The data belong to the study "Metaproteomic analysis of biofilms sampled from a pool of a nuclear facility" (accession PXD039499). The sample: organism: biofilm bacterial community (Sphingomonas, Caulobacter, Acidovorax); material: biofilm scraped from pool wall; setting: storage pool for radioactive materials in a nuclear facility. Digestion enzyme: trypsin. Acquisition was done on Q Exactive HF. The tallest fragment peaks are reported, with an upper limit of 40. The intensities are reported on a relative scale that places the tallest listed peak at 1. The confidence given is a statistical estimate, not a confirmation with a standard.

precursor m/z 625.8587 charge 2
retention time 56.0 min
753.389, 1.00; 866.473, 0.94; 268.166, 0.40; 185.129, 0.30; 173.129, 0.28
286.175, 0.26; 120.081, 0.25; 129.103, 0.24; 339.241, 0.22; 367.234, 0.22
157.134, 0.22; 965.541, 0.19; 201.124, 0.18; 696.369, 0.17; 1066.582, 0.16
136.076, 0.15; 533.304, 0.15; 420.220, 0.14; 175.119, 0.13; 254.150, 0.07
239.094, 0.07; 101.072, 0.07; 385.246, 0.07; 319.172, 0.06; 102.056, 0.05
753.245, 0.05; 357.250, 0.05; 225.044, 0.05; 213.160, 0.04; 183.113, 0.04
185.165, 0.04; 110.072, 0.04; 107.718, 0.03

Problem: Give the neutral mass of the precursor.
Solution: 1249.703 Da, i.e. (m/z − 1.00728) × 2.

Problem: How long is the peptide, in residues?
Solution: 12 residues in total.

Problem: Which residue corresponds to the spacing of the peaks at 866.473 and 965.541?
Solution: The gap amounts to 99.068; the matching residue is valine (V) at residue mass 99.068.

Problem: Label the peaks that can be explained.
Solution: 175.119 is y1 +R; 319.172 is y3 +GS; 420.220 is y4 +T; 533.304 is y5 +L; 696.369 is y6 +Y; 753.389 is y7 +G; 866.473 is y8 +I; 965.541 is y9 +V; 1066.582 is y10 +T; 185.129 is b2 +LA; 286.175 is b3 +T; 385.246 is b4 +V; 268.166 is b3-H2O; 367.234 is b4-H2O; 157.134 is a2; 357.250 is a4; 173.129 is internal TV-CO; 183.113 is internal TV-H2O; 185.165 is internal VI-CO; 201.124 is internal TV; 213.160 is internal VI; 136.076 is imm Y

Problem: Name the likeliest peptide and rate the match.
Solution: LATVIGYLTGSR (0.99)

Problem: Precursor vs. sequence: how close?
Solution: Taking 625.8588 as the calculated m/z, the error equals -0.2 ppm.

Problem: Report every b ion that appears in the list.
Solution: b2, b3 and b4.